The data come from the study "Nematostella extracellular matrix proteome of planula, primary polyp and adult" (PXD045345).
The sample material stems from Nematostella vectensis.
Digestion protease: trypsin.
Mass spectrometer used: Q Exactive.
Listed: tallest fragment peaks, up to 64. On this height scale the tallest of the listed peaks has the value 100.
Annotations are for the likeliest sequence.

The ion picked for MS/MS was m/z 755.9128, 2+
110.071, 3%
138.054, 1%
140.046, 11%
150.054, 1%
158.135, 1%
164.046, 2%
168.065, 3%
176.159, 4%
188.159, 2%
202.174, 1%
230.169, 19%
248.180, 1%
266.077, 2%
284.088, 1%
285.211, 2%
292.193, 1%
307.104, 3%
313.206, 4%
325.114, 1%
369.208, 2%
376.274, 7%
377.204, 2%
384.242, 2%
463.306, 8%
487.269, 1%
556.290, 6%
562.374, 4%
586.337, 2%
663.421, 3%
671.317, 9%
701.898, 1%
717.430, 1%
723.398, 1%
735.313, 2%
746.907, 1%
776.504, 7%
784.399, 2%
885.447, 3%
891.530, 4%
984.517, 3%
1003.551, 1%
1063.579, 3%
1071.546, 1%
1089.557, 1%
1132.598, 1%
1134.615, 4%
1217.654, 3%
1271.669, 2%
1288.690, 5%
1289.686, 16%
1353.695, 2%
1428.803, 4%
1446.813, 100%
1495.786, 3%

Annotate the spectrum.
376.274: y1 +K[TMT6plex], 463.306: y2 +S, 562.374: y3 +V, 663.421: y4 +T, 776.504: y5 +L, 891.530: y6 +D, 1063.579: y8 +GD, 1134.615: y9 +A, 377.204: b1 +[TMT6plex]-M[Oxidation], 735.313: b5, 384.242: b2-CH4SO, 556.290: b4-CH4SO, 671.317: b5-CH4SO, 784.399: b6-CH4SO, 885.447: b7-CH4SO, 984.517: b8-CH4SO, 1071.546: b9-CH4SO, 746.907: parent-H2O^2, 230.169: cleaved tag

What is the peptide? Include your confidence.
[TMT6plex]-M[Oxidation]AGDDLTVSK[TMT6plex], probability 0.99